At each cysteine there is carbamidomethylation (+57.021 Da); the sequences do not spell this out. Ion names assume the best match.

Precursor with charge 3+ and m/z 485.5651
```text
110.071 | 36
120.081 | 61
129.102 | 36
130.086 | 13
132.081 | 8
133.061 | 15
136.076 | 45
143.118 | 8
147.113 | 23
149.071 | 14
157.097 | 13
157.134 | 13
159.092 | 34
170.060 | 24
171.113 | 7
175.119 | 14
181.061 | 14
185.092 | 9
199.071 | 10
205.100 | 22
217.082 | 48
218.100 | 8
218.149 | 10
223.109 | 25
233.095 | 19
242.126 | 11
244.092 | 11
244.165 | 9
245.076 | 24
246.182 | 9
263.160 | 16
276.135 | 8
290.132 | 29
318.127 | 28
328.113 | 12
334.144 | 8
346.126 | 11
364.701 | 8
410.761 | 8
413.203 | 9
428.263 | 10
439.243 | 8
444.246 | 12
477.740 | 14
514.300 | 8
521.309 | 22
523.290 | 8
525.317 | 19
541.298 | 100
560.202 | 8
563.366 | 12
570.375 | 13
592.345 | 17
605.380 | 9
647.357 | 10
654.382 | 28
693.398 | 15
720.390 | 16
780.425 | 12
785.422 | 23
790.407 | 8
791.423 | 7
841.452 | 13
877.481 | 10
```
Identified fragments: 147.113 [y1 +K], 246.182 [y2 +V], 521.309 [y4 +FQ], 592.345 [y5 +A], 693.398 [y6 +T], 780.425 [y7 +S], 877.481 [y8 +P], 439.243 [y8(2+)], 245.076 [b2 +DE], 346.126 [b3 +T], 129.102 [y1-H2O], 130.086 [y1-NH3], 328.113 [b3-H2O], 560.202 [b5-H2O], 217.082 [a2], 318.127 [a3], 334.144 [int(TMT)], 120.081 [imm(F)]
Best hit: DETMTPSTAFQVK
Confidence in the match: firm, 99%
Not ruled out: none
Molecular formula: C62H99N15O23S
Monoisotopic mass: 1453.6759 Da
Share of listed intensity explained: 32%
Bonds covered: 9 of 12
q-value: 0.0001
From protein: Contactin-1 (Cntn1, P12960)
Location: 773-785
Residues whose order the peaks leave open: D1-E2, M4-T5, F10-Q11
Probable second peptide in the scan: WMIPPEAK, 2+, precursor 486.25. Ions: 218.149 [y2], 444.246 [y4], 541.298 [y5], 654.382 [y6], 785.422 [y7]

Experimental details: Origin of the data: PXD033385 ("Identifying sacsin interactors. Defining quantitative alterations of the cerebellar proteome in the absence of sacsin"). Species listed for the study: Homo sapiens and Mus musculus. Sample conditions: strain: C57BL/6; material: cerebellum; genotype: wild type; extract: whole tissue lysate (8 M urea); method: Orbitrap Exploris 480. enzyme=trypsin. Fragment ions were generated by HCD.